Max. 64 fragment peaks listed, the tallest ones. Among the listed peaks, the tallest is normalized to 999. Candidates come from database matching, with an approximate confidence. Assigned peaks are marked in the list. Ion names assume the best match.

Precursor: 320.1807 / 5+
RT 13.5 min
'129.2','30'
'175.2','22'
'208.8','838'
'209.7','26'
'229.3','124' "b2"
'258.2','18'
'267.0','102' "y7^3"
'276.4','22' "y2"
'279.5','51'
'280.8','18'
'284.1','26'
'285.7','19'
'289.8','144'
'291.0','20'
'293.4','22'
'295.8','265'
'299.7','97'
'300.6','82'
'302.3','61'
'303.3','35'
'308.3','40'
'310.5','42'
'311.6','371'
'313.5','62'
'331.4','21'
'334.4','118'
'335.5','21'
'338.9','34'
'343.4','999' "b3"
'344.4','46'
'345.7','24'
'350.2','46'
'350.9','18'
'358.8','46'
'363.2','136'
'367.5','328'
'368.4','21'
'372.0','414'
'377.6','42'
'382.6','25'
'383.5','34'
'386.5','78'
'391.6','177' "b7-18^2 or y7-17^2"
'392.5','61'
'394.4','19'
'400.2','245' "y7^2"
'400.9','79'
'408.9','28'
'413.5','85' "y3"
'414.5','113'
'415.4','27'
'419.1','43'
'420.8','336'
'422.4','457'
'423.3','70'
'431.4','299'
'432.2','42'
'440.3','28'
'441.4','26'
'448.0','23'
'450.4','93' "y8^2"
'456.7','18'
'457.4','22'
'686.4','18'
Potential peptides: {"IDNNKLTISGKHEK": "98%"}
Mods: none | Chemical formula: C68H117N21O23 | Error: +2.5 ppm | Explained intensity: 25% | Backbone bonds with an ion: 6 of 13 | Order not fixed by the main ion series: I1-D2, N4-L6, I8-K11, E13-K14

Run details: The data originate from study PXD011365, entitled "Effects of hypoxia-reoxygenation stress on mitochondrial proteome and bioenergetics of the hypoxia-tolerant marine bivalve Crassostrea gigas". The origin of the sample is Magallana gigas. The digestion used trypsin. Fragmentation method: CID. The fragment scans are low resolution (about ±0.5 m/z).